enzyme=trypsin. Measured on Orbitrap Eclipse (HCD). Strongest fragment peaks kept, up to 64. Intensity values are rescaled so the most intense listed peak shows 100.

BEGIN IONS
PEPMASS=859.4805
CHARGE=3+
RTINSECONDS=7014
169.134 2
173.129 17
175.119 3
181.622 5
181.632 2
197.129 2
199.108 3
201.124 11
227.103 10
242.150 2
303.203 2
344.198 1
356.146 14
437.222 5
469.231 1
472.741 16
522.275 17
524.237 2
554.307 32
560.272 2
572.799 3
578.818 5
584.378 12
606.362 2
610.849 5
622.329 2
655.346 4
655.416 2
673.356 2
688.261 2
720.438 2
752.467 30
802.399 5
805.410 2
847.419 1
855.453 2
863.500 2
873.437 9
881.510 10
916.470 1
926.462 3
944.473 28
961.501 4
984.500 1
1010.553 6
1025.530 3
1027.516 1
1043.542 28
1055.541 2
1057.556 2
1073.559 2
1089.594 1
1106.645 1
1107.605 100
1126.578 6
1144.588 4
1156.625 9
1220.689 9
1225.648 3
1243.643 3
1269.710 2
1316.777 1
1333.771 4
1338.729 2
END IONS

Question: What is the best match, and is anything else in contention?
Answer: TVPVFESIEAAVLLPEEPAPALGVK, 0.99

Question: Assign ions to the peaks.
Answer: {"1107.605": "y11", "554.307": "y11++", "752.467": "y8", "173.129": "a2", "356.146": "int. PEE", "584.378": "y6", "201.124": "b2", "881.510": "y9", "227.103": "int. PE", "1220.689": "y12", "1126.578": "b11-H2O", "1010.553": "y10", "610.849": "y12++", "1333.771": "y13", "1144.588": "b11", "655.346": "b6-H2O", "199.108": "int. PE-CO", "1225.648": "b12-H2O", "524.237": "int. PEEPA", "197.129": "int. VP", "673.356": "b6", "1055.541": "b10-H2O", "1338.729": "b13-H2O", "863.500": "y9-H2O", "169.134": "int. VP-CO", "1073.559": "b10", "303.203": "y3", "560.272": "int. PVFES", "242.150": "int. AAV", "655.416": "y7", "344.198": "int. PVF", "469.231": "int. LPEE", "984.500": "b9-H2O", "1089.594": "y11-H2O"}

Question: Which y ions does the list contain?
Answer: y3, y6, y7, y8, y9, y10, y11, y12 and y13.

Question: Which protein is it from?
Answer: Transducin beta-like protein 3 (I79_007957, G3HBQ0), residues 232 to 256; the same sequence is also encoded elsewhere (other genes: 1).

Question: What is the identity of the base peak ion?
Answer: The peak at m/z 1107.605 comes from y11, that is, the last 11 residues (PEEPAPALGVK), charge 1+.